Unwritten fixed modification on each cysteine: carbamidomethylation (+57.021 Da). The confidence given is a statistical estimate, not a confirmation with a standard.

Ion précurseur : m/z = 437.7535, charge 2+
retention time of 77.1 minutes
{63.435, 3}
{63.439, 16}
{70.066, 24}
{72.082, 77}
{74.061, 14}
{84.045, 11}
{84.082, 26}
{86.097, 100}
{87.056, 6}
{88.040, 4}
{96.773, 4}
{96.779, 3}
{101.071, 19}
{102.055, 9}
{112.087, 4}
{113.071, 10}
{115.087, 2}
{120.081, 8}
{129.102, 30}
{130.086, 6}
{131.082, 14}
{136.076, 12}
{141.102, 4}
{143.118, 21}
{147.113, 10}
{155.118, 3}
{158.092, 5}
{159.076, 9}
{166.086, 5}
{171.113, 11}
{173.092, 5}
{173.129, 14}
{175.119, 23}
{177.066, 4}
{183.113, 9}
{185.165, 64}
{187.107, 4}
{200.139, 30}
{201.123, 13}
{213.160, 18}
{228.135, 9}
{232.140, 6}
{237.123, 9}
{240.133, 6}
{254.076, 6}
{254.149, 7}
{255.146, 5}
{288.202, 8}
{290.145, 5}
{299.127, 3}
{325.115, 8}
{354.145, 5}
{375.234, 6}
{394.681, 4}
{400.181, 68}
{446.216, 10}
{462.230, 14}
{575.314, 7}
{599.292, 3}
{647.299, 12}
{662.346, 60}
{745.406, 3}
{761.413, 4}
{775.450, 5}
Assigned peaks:
175.119 → y1 +R
232.140 → y2 +G
462.230 → y4 +TE
575.314 → y5 +I
662.346 → y6 +S
761.413 → y7 +V
213.160 → b2 +LV
158.092 → y1-NH3
185.165 → a2
173.129 → SI-CO internal
183.113 → SI-H2O internal
187.107 → VS internal
201.123 → SI internal
72.082 → immonium V
74.061 → immonium T
84.045 → immonium E-H2O
86.097 → immonium L/I
102.055 → immonium E
112.087 → immonium R-NH3
First choice: LVSITEGR
Probability: 99%
Elemental formula: C37H67N11O13
Intensity explained: 49%
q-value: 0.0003

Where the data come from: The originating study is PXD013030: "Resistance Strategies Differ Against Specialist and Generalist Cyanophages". enzyme=trypsin. Acquisition: HCD on Q Exactive.